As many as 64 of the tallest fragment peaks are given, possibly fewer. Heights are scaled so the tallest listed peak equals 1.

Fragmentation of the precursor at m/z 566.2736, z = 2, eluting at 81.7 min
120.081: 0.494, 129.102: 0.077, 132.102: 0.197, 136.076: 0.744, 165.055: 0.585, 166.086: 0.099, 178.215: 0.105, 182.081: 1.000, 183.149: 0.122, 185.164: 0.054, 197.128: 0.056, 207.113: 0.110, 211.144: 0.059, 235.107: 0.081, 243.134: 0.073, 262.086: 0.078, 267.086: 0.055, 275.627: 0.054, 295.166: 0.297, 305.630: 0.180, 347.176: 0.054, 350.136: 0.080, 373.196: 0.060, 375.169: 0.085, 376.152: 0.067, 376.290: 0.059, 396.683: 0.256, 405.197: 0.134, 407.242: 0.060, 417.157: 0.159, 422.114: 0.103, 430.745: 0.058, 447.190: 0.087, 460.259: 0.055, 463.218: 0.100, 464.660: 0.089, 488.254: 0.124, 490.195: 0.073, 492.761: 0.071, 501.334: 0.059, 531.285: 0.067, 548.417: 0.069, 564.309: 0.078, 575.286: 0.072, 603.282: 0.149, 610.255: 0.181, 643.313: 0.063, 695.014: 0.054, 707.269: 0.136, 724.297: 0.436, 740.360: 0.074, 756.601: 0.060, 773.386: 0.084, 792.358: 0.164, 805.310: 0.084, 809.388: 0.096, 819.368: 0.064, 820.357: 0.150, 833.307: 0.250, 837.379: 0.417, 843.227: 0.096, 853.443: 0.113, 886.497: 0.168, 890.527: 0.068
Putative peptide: YADLM[Oxidation]NILY
How sure: 99%
Could also be: none
Molecular formula: C52H78N10O16S | Precursor mass error: +0.7 ppm | Explained intensity: 46% | Cleavages seen: 7 of 8 | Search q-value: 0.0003 | Neutral mass: 1130.533 Da | Order taken from the database: Y1-A2
Fragment matches:
136.076	immonium Y
182.081	y1+
207.113	a2+
235.107	b2+
295.166	y2+
350.136	b3+
375.169	int. LM[Oxidation]N
376.152	int. DLM[Oxidation]
447.190	int. ADLM[Oxidation]
463.218	b4+
488.254	int. LM[Oxidation]NI
490.195	int. DLM[Oxidation]N
610.255	b5+
707.269	b6-NH3+
724.297	b6+
773.386	b7-CH4SO+
809.388	a7+
819.368	b7-H2O+
820.357	b7-NH3+
837.379	b7+

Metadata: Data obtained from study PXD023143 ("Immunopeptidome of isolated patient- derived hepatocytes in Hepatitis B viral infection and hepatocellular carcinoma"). Taxonomy: Homo sapiens. Experimental condition: extract: HLA-I bound peptides (immunoprecipitation). A protease was not used on the sample before the peptides were measured. The fragmentation method was HCD, and the measurements were made on Orbitrap Fusion Lumos.